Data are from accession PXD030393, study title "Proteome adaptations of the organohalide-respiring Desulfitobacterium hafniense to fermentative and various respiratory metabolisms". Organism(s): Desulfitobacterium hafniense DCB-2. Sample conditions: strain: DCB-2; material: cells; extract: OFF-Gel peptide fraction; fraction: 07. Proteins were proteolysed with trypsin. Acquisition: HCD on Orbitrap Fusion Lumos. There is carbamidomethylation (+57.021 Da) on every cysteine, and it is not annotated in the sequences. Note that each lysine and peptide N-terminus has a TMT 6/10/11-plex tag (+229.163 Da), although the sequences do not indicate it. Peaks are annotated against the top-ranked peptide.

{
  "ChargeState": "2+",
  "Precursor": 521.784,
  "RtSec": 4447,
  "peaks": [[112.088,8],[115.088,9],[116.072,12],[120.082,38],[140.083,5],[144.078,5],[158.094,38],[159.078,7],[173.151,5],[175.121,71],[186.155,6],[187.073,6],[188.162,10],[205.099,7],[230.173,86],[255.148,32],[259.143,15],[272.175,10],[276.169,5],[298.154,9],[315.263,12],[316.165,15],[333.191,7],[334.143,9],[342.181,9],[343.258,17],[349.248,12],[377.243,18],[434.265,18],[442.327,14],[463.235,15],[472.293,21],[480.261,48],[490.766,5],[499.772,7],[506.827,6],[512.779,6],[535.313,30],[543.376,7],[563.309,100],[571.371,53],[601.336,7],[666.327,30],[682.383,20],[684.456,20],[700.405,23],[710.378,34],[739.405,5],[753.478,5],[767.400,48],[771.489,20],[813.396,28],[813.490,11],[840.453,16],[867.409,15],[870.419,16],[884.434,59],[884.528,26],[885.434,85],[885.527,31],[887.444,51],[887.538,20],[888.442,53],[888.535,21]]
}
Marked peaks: 112.09 -> imm(R-NH3) | 120.08 -> imm(F) | 158.09 -> y1-NH3 | 175.12 -> y1 | 230.17 -> whole tag | 259.14 -> y2-NH3 | 276.17 -> y2 | 316.17 -> y3-NH3 | 333.19 -> y3 | 334.14 -> internal GEF | 349.25 -> a1 | 377.24 -> b1 | 434.27 -> b2 | 463.24 -> y4-NH3 | 480.26 -> y4 | 512.78 -> prec-H2O++ | 535.31 -> a3 | 563.31 -> b3 | 666.33 -> y6 | 682.38 -> a4 | 710.38 -> b4 | 739.41 -> a5 | 767.40 -> b5
Match: FGEFGTR, 99%
Elemental formula: C45[13C]4H72N11[15N]O13 | Bond coverage: 6 of 6 | Protein match: Redox-sensing transcriptional repressor Rex (rex, B8FVF9) | Species: Desulfitobacterium hafniense | Precursor neutral mass: 1041.553 Da | Termini: one end was not made by the enzyme